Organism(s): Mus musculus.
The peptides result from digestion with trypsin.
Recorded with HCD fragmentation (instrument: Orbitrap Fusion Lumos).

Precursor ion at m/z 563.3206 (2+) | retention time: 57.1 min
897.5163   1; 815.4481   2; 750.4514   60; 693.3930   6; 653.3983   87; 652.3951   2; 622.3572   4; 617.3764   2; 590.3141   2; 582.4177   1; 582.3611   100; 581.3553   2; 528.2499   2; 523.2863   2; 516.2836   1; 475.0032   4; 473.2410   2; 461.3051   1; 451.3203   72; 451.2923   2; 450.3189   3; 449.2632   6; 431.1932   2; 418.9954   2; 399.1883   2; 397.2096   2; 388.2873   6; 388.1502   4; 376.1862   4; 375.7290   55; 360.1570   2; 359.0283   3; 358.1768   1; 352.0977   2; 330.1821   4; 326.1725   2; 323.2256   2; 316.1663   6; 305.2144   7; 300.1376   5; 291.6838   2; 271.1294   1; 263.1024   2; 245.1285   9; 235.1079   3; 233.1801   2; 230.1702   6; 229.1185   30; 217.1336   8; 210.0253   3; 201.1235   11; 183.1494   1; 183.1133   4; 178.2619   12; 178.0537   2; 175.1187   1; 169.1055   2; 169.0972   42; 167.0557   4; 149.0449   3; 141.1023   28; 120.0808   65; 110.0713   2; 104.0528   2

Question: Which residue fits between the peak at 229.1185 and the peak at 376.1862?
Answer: Peak-to-peak difference 147.0677; matches phenylalanine (F), residue mass 147.0684.

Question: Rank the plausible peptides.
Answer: LDFPAMK(+304.21) (fairly confident)

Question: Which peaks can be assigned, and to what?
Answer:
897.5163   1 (y5); 815.4481   2 (?); 750.4514   60 (y4); 693.3930   6 (?); 653.3983   87 (y3); 652.3951   2 (?); 622.3572   4 (?); 617.3764   2 (?); 590.3141   2 (?); 582.4177   1 (?); 582.3611   100 (y2); 581.3553   2 (?); 528.2499   2 (?); 523.2863   2 (?); 516.2836   1 (?); 475.0032   4 (?); 473.2410   2 (b4); 461.3051   1 (?); 451.3203   72 (y1); 451.2923   2 (?); 450.3189   3 (?); 449.2632   6 (y5²⁺); 431.1932   2 (internal DFPA); 418.9954   2 (?); 399.1883   2 (?); 397.2096   2 (?); 388.2873   6 (?); 388.1502   4 (?); 376.1862   4 (b3); 375.7290   55 (y4²⁺); 360.1570   2 (internal DFP); 359.0283   3 (?); 358.1768   1 (b3-H2O); 352.0977   2 (?); 330.1821   4 (?); 326.1725   2 (?); 323.2256   2 (?); 316.1663   6 (internal FPA); 305.2144   7 (whole tag); 300.1376   5 (internal PAM); 291.6838   2 (?); 271.1294   1 (?); 263.1024   2 (internal DF); 245.1285   9 (internal FP); 235.1079   3 (internal DF-CO); 233.1801   2 (?); 230.1702   6 (?); 229.1185   30 (b2); 217.1336   8 (internal FP-CO); 210.0253   3 (?); 201.1235   11 (a2); 183.1494   1 (?); 183.1133   4 (?); 178.2619   12 (?); 178.0537   2 (?); 175.1187   1 (?); 169.1055   2 (?); 169.0972   42 (internal PA); 167.0557   4 (?); 149.0449   3 (?); 141.1023   28 (internal PA-CO); 120.0808   65 (imm F); 110.0713   2 (?); 104.0528   2 (imm M)

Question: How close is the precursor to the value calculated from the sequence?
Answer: The error is +3.7 ppm relative to the theoretical m/z of 563.3185.